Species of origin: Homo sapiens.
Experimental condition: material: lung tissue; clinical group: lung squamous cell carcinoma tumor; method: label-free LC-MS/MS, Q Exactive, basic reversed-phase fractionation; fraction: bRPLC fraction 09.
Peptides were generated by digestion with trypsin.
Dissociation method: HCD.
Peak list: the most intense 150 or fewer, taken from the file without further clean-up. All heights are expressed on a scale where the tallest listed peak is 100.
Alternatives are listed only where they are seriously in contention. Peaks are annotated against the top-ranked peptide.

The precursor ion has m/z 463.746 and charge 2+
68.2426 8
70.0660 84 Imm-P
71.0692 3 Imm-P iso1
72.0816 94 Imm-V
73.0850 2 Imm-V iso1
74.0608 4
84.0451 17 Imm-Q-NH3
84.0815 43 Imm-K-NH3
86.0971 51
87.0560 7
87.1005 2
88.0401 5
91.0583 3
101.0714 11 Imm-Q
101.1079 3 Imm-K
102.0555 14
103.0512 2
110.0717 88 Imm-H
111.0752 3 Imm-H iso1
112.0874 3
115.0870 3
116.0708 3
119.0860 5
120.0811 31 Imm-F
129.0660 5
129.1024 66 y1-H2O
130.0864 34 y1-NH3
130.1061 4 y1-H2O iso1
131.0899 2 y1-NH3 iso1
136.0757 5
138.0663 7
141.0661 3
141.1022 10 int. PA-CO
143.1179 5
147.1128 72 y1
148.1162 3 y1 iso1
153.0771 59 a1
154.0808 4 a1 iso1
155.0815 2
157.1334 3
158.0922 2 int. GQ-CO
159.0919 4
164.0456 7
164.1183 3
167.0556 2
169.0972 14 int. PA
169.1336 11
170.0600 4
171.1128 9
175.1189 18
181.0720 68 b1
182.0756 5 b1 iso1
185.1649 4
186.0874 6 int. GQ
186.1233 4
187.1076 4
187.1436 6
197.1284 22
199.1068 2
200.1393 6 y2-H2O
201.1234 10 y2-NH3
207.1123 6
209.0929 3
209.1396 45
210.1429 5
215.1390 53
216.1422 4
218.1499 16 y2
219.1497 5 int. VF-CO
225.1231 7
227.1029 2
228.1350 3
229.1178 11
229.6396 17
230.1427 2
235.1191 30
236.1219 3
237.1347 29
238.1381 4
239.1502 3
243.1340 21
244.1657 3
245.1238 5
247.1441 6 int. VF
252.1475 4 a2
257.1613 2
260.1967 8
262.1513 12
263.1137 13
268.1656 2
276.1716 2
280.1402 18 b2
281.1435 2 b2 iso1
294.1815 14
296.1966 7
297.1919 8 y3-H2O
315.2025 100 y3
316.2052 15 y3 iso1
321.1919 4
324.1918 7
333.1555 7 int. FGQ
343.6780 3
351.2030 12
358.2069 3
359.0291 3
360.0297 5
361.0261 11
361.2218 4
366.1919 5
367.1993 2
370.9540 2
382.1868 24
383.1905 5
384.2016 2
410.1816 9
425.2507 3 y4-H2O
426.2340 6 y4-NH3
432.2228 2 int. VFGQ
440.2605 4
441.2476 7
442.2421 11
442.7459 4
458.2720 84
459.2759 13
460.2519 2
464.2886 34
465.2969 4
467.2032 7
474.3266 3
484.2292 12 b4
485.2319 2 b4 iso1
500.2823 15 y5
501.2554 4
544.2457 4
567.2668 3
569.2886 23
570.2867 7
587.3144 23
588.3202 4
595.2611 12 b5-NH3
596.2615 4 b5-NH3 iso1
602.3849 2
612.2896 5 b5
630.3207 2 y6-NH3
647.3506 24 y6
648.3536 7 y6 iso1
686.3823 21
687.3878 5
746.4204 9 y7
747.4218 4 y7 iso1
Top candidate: [+43.0058]-HVFGQPAK
Confidence: 99%
Modified residues: carbamylation on the N-terminus
Molecular formula: C42H63N13O11
Theoretical neutral mass: 925.4770 Da
Share of listed intensity explained: 53%
Bonds covered: 7 of 7
Protein: Coronin-1A (CORO1A, P31146)
Species: Homo sapiens
Residues whose order the peaks leave open: none